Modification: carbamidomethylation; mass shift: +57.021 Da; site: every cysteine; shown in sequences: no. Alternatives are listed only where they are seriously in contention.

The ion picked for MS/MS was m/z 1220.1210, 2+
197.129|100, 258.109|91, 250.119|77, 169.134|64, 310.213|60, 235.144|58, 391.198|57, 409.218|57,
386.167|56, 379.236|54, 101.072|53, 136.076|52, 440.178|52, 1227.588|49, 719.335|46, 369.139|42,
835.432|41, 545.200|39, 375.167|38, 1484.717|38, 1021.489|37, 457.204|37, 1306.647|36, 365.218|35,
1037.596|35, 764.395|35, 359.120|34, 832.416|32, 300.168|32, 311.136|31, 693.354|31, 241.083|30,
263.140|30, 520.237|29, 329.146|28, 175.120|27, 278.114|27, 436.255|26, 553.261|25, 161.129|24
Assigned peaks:
101.072 Imm-Q
136.076 Imm-Y
235.144 a_2
258.109 int ADA
263.140 b_2
311.136 int EQA-H2O
329.146 int EQA
365.218 y_3
386.167 int QEQ
391.198 b_3
436.255 y_4
457.204 int QEQA
520.237 b_4
693.354 y_6
719.335 b_6
764.395 y_7
832.416 b_7
835.432 y_8
1021.489 y_10
1306.647 y_13
Assignment: YVQEQALSTIATIADAAEQAFAK
Estimated confidence: near certain
Other possibilities: n/a
Chemical formula: C108H171N27O37; Calculated monoisotopic mass: 2438.2329 Da; Backbone bonds with an ion: 12 of 22; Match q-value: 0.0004; Source protein: Importin subunit beta-3 (NCU02357, Q7S4W9); Location: 511-533; Order taken from the database: Y1-V2, Q5-A6, S8-I10, A11-I13, A14-D15, E18-Q19, F21-K23

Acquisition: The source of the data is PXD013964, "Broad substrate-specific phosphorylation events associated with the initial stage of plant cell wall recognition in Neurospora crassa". The sample under study is from Neurospora crassa. Conditions of this sample: strain: FGSC 2489; genotype: wild type; medium: Vogel's salts, pre-grown on 2% sucrose; treatment: D-galacturonic acid + L-rhamnose; dose: 1 mM each; time: 2 minute. Proteins were digested with trypsin. The instrument was Q Exactive.